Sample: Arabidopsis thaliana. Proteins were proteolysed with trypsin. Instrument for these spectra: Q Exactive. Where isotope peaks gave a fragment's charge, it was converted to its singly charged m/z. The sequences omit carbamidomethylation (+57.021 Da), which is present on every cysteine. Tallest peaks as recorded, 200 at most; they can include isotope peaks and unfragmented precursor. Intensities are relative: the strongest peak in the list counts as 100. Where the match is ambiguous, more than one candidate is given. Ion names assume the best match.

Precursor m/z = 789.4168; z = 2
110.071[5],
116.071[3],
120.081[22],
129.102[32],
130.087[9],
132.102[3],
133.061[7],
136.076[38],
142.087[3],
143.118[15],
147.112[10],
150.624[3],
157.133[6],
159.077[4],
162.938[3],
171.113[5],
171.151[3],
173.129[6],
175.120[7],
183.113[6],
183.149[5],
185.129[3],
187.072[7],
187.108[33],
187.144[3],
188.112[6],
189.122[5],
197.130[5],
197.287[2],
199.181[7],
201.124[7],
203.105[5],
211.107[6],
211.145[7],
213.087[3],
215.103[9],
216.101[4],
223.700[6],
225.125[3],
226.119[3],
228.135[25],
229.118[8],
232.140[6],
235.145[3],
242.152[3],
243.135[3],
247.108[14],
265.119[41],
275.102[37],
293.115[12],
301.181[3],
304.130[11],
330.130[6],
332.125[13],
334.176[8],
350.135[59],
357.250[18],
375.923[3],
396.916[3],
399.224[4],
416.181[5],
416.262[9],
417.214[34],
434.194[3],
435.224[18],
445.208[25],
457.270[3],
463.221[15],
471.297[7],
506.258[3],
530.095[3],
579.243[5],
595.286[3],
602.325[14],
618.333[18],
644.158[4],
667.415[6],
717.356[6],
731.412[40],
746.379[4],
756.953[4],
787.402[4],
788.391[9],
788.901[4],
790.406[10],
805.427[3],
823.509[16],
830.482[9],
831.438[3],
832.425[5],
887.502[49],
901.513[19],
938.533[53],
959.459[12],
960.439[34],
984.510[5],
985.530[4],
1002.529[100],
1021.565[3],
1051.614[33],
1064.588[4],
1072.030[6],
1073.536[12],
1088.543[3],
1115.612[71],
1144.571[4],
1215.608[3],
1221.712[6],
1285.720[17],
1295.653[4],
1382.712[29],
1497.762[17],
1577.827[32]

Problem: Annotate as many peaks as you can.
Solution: y1 at 147.112; y3 at 357.250; y4 at 471.297; y5 at 618.333; y6 at 731.412; y7 at 830.482; y8 at 887.502; y9 at 1002.529; y10 at 1115.612; y12 at 1285.720; b2 at 293.115; b3 at 350.135; b4 at 463.221; y1-18 at 129.102; y1-17 at 130.087; y6-64 at 667.415; y8-64 at 823.509; y9-64 at 938.533; y9-18 at 984.510; y10-64 at 1051.614; b2-18 at 275.102; b3-18 at 332.125; b4-18 at 445.208; a2 at 265.119; a4 at 435.224; p at 1577.827; internal-GL-28 at 143.118; internal-GL at 171.113; internal-PL-28 at 183.149; internal-ID-28 at 201.124; internal-PL at 211.145; internal-ID at 229.118; internal-YGL at 334.176; internal-GLID at 399.224; internal-GVIM[+15.9949] at 417.214; Y immonium at 136.076

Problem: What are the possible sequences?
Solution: EYGLIDGVIM[+15.9949]NPLK (99%)